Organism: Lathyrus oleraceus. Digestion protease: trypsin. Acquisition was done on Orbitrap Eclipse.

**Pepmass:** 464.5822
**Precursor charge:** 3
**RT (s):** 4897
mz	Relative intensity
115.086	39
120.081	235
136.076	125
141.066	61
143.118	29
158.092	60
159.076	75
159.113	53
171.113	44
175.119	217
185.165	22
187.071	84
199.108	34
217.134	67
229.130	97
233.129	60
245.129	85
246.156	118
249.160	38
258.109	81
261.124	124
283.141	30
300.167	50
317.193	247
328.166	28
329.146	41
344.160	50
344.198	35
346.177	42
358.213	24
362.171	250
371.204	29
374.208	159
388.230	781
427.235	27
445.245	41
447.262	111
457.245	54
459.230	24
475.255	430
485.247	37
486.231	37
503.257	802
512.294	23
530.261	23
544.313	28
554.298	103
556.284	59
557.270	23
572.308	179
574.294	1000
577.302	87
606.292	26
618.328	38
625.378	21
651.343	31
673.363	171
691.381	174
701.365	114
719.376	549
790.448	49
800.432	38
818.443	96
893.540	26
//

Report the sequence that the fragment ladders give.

The precursor has m/z 464.5822 and charge 3+, which gives a neutral mass of 1390.725 Da.

Series: y; read from: C-terminus; start: water plus a proton (19.018):
y1 175.119: +156.101 = R
y2 246.156: +71.037 = A
y3 317.193: +71.037 = A
y4 388.230: +71.037 = A
y5 503.257: +115.027 = D
y6 574.294: +71.037 = A
y7 673.363: +99.069 = V
From the last y ion to the intact peptide (MH+): 718.37 = a gap (residues unknown)

b series from the N-terminal end, starting value H+ (1.007):
b2 199.108: +198.101 = possibly P + T (order not shown)
b3 362.171: +163.063 = Y
b4 475.255: +113.084 = L/I
b5 572.308: +97.053 = P
b6 719.376: +147.068 = F
b7 818.443: +99.067 = V

What the steps support is [198.101 Da]YLPFVADAAAR; they leave the rest open. Read L as L or I.

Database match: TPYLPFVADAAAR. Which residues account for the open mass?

TP weighs 198.100, for the gap of 198.101.
Whole peptide: calculated 1390.725 Da, measured 1390.725.

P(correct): 0.98
Ion assignments: 120.081 (immonium F); 136.076 (immonium Y); 158.092 (y1-17); 159.076 (AD-28 internal); 171.113 (a2); 175.119 (y1); 187.071 (AD internal); 199.108 (b2); 217.134 (PF-28 internal); 229.130 (y2-17); 233.129 (PY-28 internal); 245.129 (PF internal); 246.156 (y2); 258.109 (ADA internal); 261.124 (PY internal); 300.167 (y3-17); 317.193 (y3); 329.146 (ADAA internal); 344.160 (b3-18); 344.198 (PFV internal); 358.213 (LPF internal); 362.171 (b3); 371.204 (y4-17); 374.208 (PYL internal); 388.230 (y4); 447.262 (a4); 457.245 (b4-18); 475.255 (b4); 485.247 (y5-18); 486.231 (y5-17); 503.257 (y5); 530.261 (PFVAD internal); 544.313 (a5); 554.298 (b5-18); 556.284 (y6-18); 557.270 (y6-17); 572.308 (b5); 574.294 (y6); 618.328 (PYLPF internal); 673.363 (y7); 691.381 (a6); 701.365 (b6-18); 719.376 (b6); 790.448 (a7); 800.432 (b7-18); 818.443 (b7)